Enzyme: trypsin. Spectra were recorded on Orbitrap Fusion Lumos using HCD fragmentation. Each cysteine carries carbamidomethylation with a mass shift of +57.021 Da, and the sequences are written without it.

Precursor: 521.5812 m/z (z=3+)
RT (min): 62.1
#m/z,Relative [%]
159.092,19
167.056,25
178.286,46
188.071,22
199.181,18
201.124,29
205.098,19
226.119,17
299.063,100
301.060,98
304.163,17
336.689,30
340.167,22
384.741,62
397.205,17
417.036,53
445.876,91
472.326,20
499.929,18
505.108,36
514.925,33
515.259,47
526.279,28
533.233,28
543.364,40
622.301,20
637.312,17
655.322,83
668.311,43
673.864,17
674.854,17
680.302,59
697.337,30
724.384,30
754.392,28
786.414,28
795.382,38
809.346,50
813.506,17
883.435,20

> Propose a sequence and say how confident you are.
HGALFEVEFNDER (prob. 0.99)

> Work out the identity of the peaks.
[(304.163, "y2+"), (526.279, "b5+"), (533.233, "y4+"), (637.312, "b6-H2O+"), (655.322, "b6+"), (680.302, "y5+"), (754.392, "b7+"), (809.346, "y6+"), (883.435, "b8+")]

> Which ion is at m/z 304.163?
Identity of m/z 304.163: y2+ - the last 2 residues (ER), charge 1+.